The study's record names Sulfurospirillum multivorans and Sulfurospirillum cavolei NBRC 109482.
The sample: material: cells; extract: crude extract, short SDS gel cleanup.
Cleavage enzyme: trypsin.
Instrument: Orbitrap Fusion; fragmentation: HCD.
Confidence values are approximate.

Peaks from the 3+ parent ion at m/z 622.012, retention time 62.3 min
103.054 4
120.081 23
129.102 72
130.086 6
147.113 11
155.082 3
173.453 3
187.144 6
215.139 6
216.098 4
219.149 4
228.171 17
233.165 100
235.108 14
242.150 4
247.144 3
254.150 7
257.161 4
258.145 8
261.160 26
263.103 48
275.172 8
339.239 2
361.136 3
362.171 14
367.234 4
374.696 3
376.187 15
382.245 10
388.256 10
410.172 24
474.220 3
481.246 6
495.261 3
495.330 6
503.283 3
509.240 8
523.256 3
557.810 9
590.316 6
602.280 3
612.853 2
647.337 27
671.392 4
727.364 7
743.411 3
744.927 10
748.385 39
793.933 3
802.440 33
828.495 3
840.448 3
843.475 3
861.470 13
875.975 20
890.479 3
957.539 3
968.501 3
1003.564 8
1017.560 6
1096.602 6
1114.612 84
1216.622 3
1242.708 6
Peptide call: IFDFVKPGVITGSDLQK, probability 99%
Chemical formula: C87H138N20O25
Calculated monoisotopic mass: 1863.0142 Da
Explained intensity: 92%
Cleavages seen: 15 of 16
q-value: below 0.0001
Source protein: Fructose-bisphosphate aldolase (fba, A0AA86ALR9)
Position in protein: 6-22
Protein's organism: Sulfurospirillum multivorans
Residues the ladder does not order: G8-V9
Annotation:
y(1) 147.113
y(2) 275.172
y(3) 388.256
y(4) 503.283
y(5) 590.316
y(6) 647.337
y(7) 748.385
y(7)++ 374.696
y(8) 861.470
y(10) 1017.560
y(11) 1114.612
y(11)++ 557.810
y(12) 1242.708
y(13)++ 671.392
y(14)++ 744.927
y(15)++ 802.440
y(16)++ 875.975
b(2) 261.160
b(3) 376.187
b(4) 523.256
b(9) 1003.564
y(1)-H2O 129.102
y(1)-NH3 130.086
y(2)-H2O 257.161
y(2)-NH3 258.145
y(11)-H2O 1096.602
y(12)-H2O++ 612.853
y(15)-NH3++ 793.933
a(2) 233.165
a(4) 495.261
int. PG 155.082
int. IT-CO 187.144
int. IT 215.139
int. FV-CO 219.149
int. VK 228.171
int. FD-CO 235.108
int. LQ 242.150
int. FV 247.144
int. PGV 254.150
int. FD 263.103
int. TGSD 361.136
int. DFV 362.171
int. PGVI 367.234
int. VKPG 382.245
int. FDF 410.172
int. FDFV 509.240
immonium F 120.081